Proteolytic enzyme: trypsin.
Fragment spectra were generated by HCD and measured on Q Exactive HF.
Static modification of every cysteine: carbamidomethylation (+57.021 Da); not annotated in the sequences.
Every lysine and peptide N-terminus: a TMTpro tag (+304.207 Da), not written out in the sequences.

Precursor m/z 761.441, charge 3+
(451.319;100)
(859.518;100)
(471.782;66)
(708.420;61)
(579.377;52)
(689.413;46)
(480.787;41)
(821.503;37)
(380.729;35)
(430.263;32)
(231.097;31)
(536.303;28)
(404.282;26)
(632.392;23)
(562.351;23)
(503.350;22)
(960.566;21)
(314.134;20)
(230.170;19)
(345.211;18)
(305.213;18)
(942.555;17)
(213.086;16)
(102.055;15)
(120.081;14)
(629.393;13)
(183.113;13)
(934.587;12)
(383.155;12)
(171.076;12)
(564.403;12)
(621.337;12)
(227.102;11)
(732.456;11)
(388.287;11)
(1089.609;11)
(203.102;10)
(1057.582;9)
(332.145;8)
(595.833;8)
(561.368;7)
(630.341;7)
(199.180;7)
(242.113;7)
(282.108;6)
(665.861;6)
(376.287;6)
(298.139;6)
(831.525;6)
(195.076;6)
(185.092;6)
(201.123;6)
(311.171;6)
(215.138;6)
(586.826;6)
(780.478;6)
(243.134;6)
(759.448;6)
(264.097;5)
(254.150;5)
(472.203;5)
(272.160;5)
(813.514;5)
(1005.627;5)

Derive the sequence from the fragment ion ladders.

Neutral precursor mass: 2281.301 Da, from m/z 761.441 at charge 3+.

y ladder, starting at 19.018 for water plus a proton, read from the C-terminus:
y1 451.319: +432.301 = K(+304.21)
y2 579.377: +128.058 = Q
y3 708.420: +129.043 = E
y4 821.503: +113.083 = L/I
y5 934.587: +113.084 = L/I
y6 1005.627: +71.040 = A
Last y -> MH+ (whole peptide): 1276.68 = a stretch that the mass alone does not identify

b ladder, starting at 1.007 for a proton, read from the N-terminus:
b1 404.282: +403.275 = V with the terminal +304.21
b2 503.350: +99.068 = V
b3 632.392: +129.042 = E
b4 689.413: +57.021 = G
b6 859.518: +170.105 = a gap (could be A + V, or G + L/I, in either order)
b7 960.566: +101.048 = T
b8 1089.609: +129.043 = E

From b 1089.609, y 1005.627 and the neutral mass: 188.08 = a gap (could be G + M, or S + T, in either order)

These steps get as far as VVEG[170.105 Da]TE[188.08 Da]ALLEQK, leaving the gaps open. Any L could be I.

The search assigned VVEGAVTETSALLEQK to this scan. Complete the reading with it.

- AV: calculated 170.106, observed 170.105
- TS: calculated 188.080, observed 188.08
Total: 2281.303 Da calculated, 2281.301 Da from the precursor.

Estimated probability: 99%
Peaks accounted for:
102.055 immonium E
183.113 VT-H2O internal
201.123 VT internal
203.102 TE-CO internal
213.086 TE-H2O internal
215.138 LE-CO internal
231.097 TE internal
243.134 LE internal
254.150 AVT-H2O internal
272.160 AVT internal
305.213 whole tag
314.134 TET-H2O internal
332.145 TET internal
376.287 a1
404.282 b1
451.319 y1
503.350 b2
561.368 y2-H2O
562.351 y2-NH3
579.377 y2
632.392 b3
689.413 b4
708.420 y3
821.503 y4
831.525 a6
859.518 b6
934.587 y5
942.555 b7-H2O
960.566 b7
1005.627 y6
1089.609 b8